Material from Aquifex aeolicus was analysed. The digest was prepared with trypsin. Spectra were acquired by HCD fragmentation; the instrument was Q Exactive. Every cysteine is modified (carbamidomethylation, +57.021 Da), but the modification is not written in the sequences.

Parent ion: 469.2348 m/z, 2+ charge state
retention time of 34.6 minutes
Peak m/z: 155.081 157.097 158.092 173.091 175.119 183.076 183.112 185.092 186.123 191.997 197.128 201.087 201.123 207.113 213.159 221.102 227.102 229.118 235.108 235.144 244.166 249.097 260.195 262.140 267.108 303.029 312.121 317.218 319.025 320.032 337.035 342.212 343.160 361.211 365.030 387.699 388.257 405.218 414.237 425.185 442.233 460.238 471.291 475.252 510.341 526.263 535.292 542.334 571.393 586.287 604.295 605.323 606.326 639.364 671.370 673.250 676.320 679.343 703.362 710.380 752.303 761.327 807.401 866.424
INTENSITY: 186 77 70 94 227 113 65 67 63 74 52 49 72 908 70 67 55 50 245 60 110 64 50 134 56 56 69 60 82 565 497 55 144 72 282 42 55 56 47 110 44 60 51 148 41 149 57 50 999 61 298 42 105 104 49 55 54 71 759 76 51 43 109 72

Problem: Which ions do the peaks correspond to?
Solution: 262.140 -> y2 +DK; 361.211 -> y3 +V; 475.252 -> y4 +N; 604.295 -> y5 +E; 703.362 -> y6 +V; 866.424 -> y7 +Y; 235.108 -> b2 +AY; 586.287 -> y5-18; 207.113 -> a2; 343.160 -> int(VEN); 442.233 -> int(VENV)

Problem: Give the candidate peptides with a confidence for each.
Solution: AYVENVDK
Posterior probability: 99%

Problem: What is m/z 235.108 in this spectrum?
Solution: m/z 235.108 is assigned as b2, that is, the first 2 residues (AY), charge 1+.

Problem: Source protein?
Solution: HIT domain-containing protein (aq_2159, O67912), residues 34 to 41.